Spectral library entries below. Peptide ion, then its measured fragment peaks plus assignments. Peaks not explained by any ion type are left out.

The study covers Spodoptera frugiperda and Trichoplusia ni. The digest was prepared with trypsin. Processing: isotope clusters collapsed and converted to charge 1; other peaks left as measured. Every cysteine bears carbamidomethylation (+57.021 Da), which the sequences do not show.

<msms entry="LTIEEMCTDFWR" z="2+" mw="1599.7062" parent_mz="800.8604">
<mass>1273.500 1144.457 1015.409 884.372 1386.580 215.140 187.144 508.267 724.345 175.119 243.134 310.212 197.129 1487.635 623.295 344.173 361.198 259.092 457.268 120.081 328.223 241.082 429.275</mass>
<intensity>100 78 62 48 44 31 24 24 22 15 14 14 14 12 7 6 3 3 2 2 2 2 2</intensity>
<annotation>"y_9+" "y_8+" "y_7+" "y_6+" "y_10+" "b_2+" "a_2+" "y_3+" "y_5+" "y_1+" "internal-IE" "b_3-H2O+" "b_2-H2O+" "y_11+" "y_4+" "y_2-NH3+" "y_2+" "internal-EE" "b_4+" "F immonium" "b_3+" "internal-EE-H2O" "a_4+"</annotation>
</msms>
Assignment confidence: 99%

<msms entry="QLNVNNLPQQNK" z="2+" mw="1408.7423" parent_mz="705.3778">
<mass>614.327 183.149 1168.601 214.156 339.168 955.494 356.195 354.177 597.307 211.144 841.456 261.156 1054.565 226.120 727.416 214.119 778.418 242.150 371.206 438.230 224.138</mass>
<intensity>100 36 29 24 21 18 16 15 9 8 8 8 8 8 7 6 6 5 5 4 4</intensity>
<annotation>"y_5+" "internal-LP-CO" "y_10+" "a_2+" "b_3-NH3+" "y_8+" "b_3+" "internal-PQQ" "y_5-NH3+" "internal-LP" "y_7+" "y_2+" "y_9+" "internal-PQ" "y_6+" "internal-NV" "b_7-H2O+" "b_2+" "y_3-H2O+" "b_4-NH3+" "b_2-H2O+"</annotation>
</msms>
Assignment confidence: 99%

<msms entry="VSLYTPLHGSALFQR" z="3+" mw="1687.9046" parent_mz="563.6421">
<mass>1125.620 915.479 778.421 1226.665 1589.847 1502.808 1389.729 1371.709 159.113 187.108 1028.556 136.076 173.129 1571.832 721.406 249.161 282.182 277.156 450.248 465.237 348.205 201.125 237.123 1107.610 175.120 449.239 1484.806 183.150 364.189 514.784 604.836 211.144 265.120 378.204</mass>
<intensity>100 56 40 35 31 19 17 10 10 9 8 7 6 6 5 5 5 3 3 3 3 3 3 2 2 2 2 2 2 1 1 1 1 1</intensity>
<annotation>"y_10+" "y_8+" "y_7+" "y_11+" "y_14+" "y_13+" "y_12+" "y_12-H2O+" "a_2+" "b_2+" "y_9+" "Y immonium" "internal-SL-CO" "y_14-H2O+" "y_6+" "internal-LY-CO" "b_3-H2O+" "internal-LY" "y_3+" "internal-SLYT" "internal-PLH" "internal-SL" "internal-YT-CO" "y_10-H2O+" "y_1+" "y_8-H2O++" "y_13-H2O+" "internal-PL-CO" "internal-SLY" "y_9++" "y_11-H2O++" "internal-PL" "internal-YT" "internal-LYT"</annotation>
</msms>
Assignment confidence: 99%